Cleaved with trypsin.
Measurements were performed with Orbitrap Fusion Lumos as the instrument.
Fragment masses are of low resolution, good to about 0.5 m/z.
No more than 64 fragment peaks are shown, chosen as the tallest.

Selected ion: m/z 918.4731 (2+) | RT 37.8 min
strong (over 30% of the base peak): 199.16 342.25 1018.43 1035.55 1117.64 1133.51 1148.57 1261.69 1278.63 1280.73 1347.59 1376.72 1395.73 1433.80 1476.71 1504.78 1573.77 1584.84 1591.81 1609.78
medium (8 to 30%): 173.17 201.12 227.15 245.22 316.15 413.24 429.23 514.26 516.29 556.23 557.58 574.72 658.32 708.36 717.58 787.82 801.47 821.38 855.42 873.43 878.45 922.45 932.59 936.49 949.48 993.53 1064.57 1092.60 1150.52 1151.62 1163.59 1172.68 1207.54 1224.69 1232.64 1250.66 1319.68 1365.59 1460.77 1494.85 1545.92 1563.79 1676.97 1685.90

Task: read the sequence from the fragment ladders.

The neutral mass calculated from the precursor m/z 918.4731 and charge 2+ is 1834.932 Da.

y ladder from the C-terminus, baseline water + proton = 19.018:
y2 245.22: +226.20 = a gap that may be E + P, or L/I + L/I (this step gives no order)
y ion 1117.64: +872.42 = a gap of unknown composition
y ion 1280.73: +163.09 = Y
y ion 1395.73: +115.00 = D
y ion 1494.85: +99.12 = V
y ion 1609.78: +114.93 = D
Going from the last y ion to the whole peptide (MH+): 226.16 = a gap that may be E + P, or L/I + L/I (this step gives no order)

b ions, from the N-terminus, starting at a proton (1.007):
b2 227.15: +226.14 = a gap that may be E + P, or L/I + L/I (this step gives no order)
b3 342.25: +115.10 = D
b5 556.23: +213.98 = a gap that may be D + V, or L/I + T (this step gives no order)
b ion 932.59: +376.36 = a gap of unknown composition
b ion 1148.57: +215.98 = a gap that may be D + T, or E + S (this step gives no order)
b ion 1261.69: +113.12 = L/I
b ion 1376.72: +115.03 = D
b ion 1433.80: +57.08 = G
b ion 1504.78: +70.98 = A
b ion 1591.81: +87.03 = S
From the last b ion up to MH+ less water: 226.12 = a gap that may be E + P, or L/I + L/I (this step gives no order)

Given the precursor mass, the b ion at 932.59 and the y ion at 1117.64 break bonds that are 213.28 apart: a gap that may be G + R, or N + V (this step gives no order)

The steps fix [226.14]DVDY[213.28][215.98]LDGAS[226.20], where a mass stands for residues that they leave open. Each L may be isoleucine.

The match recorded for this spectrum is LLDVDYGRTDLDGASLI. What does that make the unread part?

LL accounts for the 226.14 gap (calc. 226.168).
GR accounts for the 213.28 gap (calc. 213.123).
TD accounts for the 215.98 gap (calc. 216.075).
LI accounts for the 226.20 gap (calc. 226.168).
Its calculated mass is 1834.931 Da, and the precursor gives 1834.932.

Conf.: 99%
Identified fragments:
y2+	245.22
y11+	1117.64
y12+	1280.73
y13+	1395.73
y14+	1494.85
y15+	1609.78
b2+	227.15
b3+	342.25
b5+	556.23
b8+	932.59
b10+	1148.57
b11+	1261.69
b12+	1376.72
b13+	1433.80
b13++	717.58
b14+	1504.78
b15+	1591.81
b15-H2O+	1573.77
a2+	199.16
a4+	413.24
a15+	1563.79